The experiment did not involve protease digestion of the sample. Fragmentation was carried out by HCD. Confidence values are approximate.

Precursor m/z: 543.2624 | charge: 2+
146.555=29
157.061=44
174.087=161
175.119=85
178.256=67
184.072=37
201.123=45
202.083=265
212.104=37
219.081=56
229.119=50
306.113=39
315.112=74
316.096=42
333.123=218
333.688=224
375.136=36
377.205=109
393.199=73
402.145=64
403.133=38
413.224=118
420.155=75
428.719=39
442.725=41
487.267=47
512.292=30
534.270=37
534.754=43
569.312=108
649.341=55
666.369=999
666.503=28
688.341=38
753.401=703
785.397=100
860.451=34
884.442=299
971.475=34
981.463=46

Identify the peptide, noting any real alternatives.
NSMSPGVTHR 0.99

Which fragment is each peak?
  174.09 a2
  175.12 y1
  184.07 b2-H2O
  201.12 int(VT)
  202.08 b2
  219.08 int(SM)
  306.11 int(SMS)
  315.11 b3-H2O
  316.10 b3-NH3
  333.12 b3
  333.69 y6^2
  377.21 y7^2
  402.15 b4-H2O
  403.13 b4-NH3
  413.22 y3
  420.16 b4
  442.73 y8^2
  512.29 y4
  534.75 p-NH3^2
  569.31 y5
  649.34 y6-NH3
  666.37 y6
  753.40 y7
  884.44 y8
  971.48 y9